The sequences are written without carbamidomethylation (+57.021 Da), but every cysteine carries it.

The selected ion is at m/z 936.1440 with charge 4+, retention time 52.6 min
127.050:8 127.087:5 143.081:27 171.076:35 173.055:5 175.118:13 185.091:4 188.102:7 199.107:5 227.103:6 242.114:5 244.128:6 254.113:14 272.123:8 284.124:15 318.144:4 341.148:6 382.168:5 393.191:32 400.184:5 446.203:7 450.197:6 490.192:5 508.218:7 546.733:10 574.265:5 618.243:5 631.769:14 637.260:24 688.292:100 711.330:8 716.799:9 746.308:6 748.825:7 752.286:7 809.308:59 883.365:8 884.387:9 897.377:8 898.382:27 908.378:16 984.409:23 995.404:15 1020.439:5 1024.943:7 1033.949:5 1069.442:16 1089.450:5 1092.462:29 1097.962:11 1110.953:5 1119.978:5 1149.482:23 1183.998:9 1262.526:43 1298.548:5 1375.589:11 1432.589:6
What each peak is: y1 175.118, y3 393.191, y4 508.218, y5 637.260, y6 752.286, y7 809.308, y8 908.378, y9 995.404, y10 1092.462, y10++ 546.733, y11 1149.482, y12 1262.526, y12++ 631.769, y13 1375.589, y13++ 688.292, y14 1432.589, y14++ 716.799, b2 173.055, b5 490.192, b6 618.243, b8 746.308, b9 883.365, b11 1069.442, b20++ 984.409, b23++ 1119.978, b25++ 1183.998, b23-H2O++ 1110.953, int(P(ox)G-CO) 143.081, int(P(ox)G) 171.076, int(PS) 185.091, int(P(ox)P(ox)-CO) 199.107, int(P(ox)P(ox)) 227.103, int(AGP(ox)) 242.114, int(SVG) 244.128, int(P(ox)GT-H2O) 254.113, int(P(ox)GT) 272.123, int(GP(ox)P(ox)) 284.124, int(P(ox)GF) 318.144, int(P(ox)GTAG) 400.184, int(P(ox)GFQ) 446.203, int(P(ox)GFQGA) 574.265
Matches:
#1 GDP(ox)GFQGAHGEP(ox)GSRGEP(ox)GEP(ox)GTAGP(ox)P(ox)GPSVGDEDSMR: 0.70
#2 something else: 0.30

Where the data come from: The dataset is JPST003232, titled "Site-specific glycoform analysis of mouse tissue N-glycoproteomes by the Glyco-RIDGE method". The sample analysed here came from Mus musculus. The sample: material: stomach. The sample was digested using trypsin. Which instrument? LTQ Orbitrap Velos.